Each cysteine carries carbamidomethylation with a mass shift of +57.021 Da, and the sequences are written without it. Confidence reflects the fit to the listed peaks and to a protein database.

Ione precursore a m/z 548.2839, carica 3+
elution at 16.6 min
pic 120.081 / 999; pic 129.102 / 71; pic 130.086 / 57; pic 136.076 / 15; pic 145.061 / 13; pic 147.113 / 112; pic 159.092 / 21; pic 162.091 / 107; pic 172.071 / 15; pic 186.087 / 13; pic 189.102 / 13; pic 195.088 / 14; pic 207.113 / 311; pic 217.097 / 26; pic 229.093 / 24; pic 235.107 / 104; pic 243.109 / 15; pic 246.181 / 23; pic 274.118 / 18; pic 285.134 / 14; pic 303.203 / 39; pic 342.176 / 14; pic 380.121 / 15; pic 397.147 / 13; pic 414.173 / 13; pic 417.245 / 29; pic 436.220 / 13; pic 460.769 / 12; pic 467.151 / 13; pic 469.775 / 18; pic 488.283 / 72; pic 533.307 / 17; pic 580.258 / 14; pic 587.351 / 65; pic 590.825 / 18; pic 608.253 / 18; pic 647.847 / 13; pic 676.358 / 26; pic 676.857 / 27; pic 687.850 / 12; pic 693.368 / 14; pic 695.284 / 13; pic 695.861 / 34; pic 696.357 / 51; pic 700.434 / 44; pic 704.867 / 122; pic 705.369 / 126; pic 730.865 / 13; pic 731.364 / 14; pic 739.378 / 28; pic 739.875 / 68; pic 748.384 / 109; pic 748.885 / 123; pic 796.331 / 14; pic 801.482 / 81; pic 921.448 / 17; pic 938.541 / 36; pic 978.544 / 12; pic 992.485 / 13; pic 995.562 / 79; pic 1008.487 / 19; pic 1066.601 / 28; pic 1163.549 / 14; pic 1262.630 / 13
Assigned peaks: 147.113 [y1]; 246.181 [y2]; 303.203 [y3]; 417.245 [y4]; 488.283 [y5]; 587.351 [y6]; 700.434 [y7]; 801.482 [y8]; 938.541 [y9]; 469.775 [y9^2]; 995.562 [y10]; 1066.601 [y11]; 590.825 [y12^2]; 647.847 [y13^2]; 676.358 [y14^2]; 704.867 [y15^2]; 748.384 [y16^2]; 235.107 [b2]; 129.102 [y1-H2O]; 130.086 [y1-NH3]; 460.769 [y9-H2O^2]; 978.544 [y10-NH3]; 695.861 [y15-H2O^2]; 696.357 [y15-NH3^2]; 739.378 [y16-H2O^2]; 217.097 [b2-H2O]; 274.118 [b3-H2O]; 207.113 [a2]; 145.061 [internal-SG]; 172.071 [internal-GN]; 186.087 [internal-NA]; 195.088 [internal-GH]; 229.093 [internal-NN]; 243.109 [internal-NAG]; 342.176 [internal-VANG]; 120.081 [F immonium]; 676.857 [y14^2+i]; 705.369 [y15^2+i]; 748.885 [y16^2+i]
Peptide call: FSGGNNAGHTIVANGVK, confident
Modifications: none; Elemental formula: C70H111N23O23; Error: +4.6 ppm; Bonds covered: 16 of 16; Species: Acetivibrio thermocellus; Order not fixed by the main ion series: none

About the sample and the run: Conditions of this sample: organism: SEM1b microbial consortium (Ruminiclostridium thermocellum, Coprothermobacter proteolyticus, Methanothermobacter thermautotrophicus and others); material: cells from culture; medium: spruce cellulose medium; time: 23 h. Proteins were proteolysed with trypsin. Tandem mass spectra were obtained on Q Exactive by means of HCD fragmentation.